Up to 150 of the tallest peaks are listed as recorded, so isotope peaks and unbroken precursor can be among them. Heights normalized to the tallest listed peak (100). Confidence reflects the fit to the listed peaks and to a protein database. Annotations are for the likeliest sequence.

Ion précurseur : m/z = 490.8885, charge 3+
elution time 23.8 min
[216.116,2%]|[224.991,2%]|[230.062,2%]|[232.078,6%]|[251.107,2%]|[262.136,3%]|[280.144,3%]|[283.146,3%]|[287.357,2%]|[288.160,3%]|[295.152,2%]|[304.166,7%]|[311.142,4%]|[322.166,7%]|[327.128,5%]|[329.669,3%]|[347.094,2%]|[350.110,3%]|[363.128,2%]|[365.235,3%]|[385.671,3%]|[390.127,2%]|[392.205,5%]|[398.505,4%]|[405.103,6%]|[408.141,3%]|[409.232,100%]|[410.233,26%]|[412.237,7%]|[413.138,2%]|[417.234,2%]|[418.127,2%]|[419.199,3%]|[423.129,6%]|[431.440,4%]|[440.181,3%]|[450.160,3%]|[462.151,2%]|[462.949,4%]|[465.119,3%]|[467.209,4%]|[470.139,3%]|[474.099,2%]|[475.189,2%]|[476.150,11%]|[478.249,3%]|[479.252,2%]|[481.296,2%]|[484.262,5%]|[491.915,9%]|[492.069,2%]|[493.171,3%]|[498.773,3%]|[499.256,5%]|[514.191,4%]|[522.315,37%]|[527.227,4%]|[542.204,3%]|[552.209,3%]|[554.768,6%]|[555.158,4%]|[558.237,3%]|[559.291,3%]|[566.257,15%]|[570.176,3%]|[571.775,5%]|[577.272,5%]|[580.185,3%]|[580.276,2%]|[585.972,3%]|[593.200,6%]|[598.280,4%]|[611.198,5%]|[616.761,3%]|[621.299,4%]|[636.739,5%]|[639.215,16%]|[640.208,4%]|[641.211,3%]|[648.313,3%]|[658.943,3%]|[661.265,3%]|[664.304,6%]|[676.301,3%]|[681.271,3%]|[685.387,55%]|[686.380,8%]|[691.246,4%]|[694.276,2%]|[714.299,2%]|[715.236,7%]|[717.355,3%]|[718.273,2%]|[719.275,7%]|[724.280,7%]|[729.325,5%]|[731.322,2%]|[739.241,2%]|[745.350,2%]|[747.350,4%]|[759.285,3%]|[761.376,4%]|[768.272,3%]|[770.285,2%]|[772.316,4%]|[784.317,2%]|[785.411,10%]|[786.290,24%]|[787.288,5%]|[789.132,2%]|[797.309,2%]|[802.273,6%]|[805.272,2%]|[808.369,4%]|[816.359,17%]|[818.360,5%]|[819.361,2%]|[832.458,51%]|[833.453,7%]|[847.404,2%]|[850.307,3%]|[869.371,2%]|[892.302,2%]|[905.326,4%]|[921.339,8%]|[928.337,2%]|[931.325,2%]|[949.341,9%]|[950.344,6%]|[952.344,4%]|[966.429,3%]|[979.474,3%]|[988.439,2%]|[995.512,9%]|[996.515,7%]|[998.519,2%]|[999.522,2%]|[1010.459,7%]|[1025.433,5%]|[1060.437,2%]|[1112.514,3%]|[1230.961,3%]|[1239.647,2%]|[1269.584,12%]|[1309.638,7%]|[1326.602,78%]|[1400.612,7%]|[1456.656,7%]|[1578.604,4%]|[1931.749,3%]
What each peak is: y3+ = 409.232, y4+ = 522.315, y5+ = 685.387, y6+ = 832.458, y7+ = 995.512, b2+ = 232.078, b4+ = 476.150, b5+ = 639.215, b6+ = 786.290, b7+ = 949.341, y2-NH3+ = 295.152, y3-NH3+ = 392.205, b6-H2O+ = 768.272, b7-H2O+ = 931.325, internal YF-CO = 283.146, internal YF = 311.142, y3+ 13C = 410.233, b6+ 13C = 787.288, b7+ 13C = 950.344, y7+ 13C = 996.515
Proposed sequence: AC(cam)DEYFYIPHR
Confidence: almost certain
Close rivals: nothing close
PTMs: carbamidomethylation on C2
Explained intensity: 40%
Backbone bonds with an ion: 6 of 10
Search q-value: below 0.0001

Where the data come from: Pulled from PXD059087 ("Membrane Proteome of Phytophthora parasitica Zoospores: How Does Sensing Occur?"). The specimen is from Phytophthora nicotianae. The sample: material: zoospore flagella membrane fraction; time: zoospore stage; medium: V8 liquid medium, then 2% water agar for 7 days, zoospores released in water; extract: membrane-enriched (Mem-PER), SDS-PAGE gel band in-gel tryptic digest. Digested with trypsin. Data were collected on timsTOF Pro.